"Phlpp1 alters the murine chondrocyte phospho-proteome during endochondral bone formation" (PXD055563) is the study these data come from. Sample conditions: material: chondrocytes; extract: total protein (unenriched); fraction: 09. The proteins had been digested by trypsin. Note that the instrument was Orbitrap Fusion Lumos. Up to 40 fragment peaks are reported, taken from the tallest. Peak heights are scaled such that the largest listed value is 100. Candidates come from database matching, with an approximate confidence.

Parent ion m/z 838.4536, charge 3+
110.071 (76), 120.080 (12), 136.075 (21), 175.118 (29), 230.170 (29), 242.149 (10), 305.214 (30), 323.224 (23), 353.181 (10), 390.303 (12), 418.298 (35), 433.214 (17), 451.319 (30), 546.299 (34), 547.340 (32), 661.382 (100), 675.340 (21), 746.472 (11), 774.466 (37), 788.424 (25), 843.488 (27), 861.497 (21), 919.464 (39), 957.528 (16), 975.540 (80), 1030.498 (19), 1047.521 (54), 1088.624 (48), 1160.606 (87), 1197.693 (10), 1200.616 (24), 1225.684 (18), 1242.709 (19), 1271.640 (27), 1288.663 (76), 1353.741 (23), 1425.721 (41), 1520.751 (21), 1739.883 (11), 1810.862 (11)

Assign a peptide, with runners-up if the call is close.
(tmtpro)-IENISNLHQLQMLELGSNR
Estimated confidence: 0.99
Not ruled out: none in contention

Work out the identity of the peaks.
110.071: imm(H); 175.118: y1+; 242.149: int QL; 305.214: cleaved tag; 390.303: a1+; 418.298: b1+; 433.214: y4+; 546.299: y5+; 547.340: b2+; 661.382: b3+; 675.340: y6+; 746.472: a4+; 774.466: b4+; 788.424: y7+; 843.488: b5-H2O+; 861.497: b5+; 919.464: y8+; 957.528: b6-H2O+; 975.540: b6+; 1030.498: y9-NH3+; 1047.521: y9+; 1088.624: b7+; 1160.606: y10+; 1197.693: a8+; 1225.684: b8+; 1271.640: y11-NH3+; 1288.663: y11+; 1353.741: b9+; 1425.721: y12+; 1739.883: y15+

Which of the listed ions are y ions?
y1, y4, y5, y6, y7, y8, y9, y10, y11, y12 and y15.

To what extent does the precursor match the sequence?
Referenced to the computed m/z of 838.4537, the error is -0.1 ppm.

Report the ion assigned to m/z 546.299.
m/z 546.299 corresponds to y5+, i.e. the last 5 residues (LGSNR), charge 1+.